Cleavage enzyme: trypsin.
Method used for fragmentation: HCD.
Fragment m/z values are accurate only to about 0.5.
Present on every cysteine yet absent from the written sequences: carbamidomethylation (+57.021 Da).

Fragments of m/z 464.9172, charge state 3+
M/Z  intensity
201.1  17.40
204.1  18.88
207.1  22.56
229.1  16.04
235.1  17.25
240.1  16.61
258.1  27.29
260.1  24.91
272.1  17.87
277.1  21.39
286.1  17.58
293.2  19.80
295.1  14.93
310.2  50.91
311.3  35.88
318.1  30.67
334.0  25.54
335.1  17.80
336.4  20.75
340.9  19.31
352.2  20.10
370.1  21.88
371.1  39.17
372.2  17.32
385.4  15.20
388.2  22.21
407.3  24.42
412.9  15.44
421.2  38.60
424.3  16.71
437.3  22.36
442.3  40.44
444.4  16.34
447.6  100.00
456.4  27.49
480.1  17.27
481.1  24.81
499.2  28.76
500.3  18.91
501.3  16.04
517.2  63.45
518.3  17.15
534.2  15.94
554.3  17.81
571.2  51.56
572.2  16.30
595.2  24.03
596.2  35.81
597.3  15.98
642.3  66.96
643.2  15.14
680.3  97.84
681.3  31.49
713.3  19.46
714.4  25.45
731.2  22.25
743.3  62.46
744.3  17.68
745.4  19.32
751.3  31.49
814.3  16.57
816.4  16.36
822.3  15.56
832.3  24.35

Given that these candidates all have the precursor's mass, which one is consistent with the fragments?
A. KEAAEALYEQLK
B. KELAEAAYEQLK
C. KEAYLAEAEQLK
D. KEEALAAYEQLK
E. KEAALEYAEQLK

B, namely KELAEAAYEQLK. Count the b and y ions that match: 7 for A, 14 for B, 5 for C, 12 for D and 7 for E.

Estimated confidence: very strong
Explained peaks:
- 260.1: y2
- 388.2: y3
- 517.2: y4
- 680.3: y5
- 751.3: y6
- 822.3: y7
- 258.1: b2
- 371.1: b3
- 442.3: b4
- 571.2: b5
- 286.1: b5++
- 642.3: b6
- 713.3: b7
- 370.1: y3-H2O
- 499.2: y4-H2O
- 240.1: b2-H2O
- 518.3: y4 isotope
- 572.2: b5 isotope
- 643.2: b6 isotope
- 681.3: y5 isotope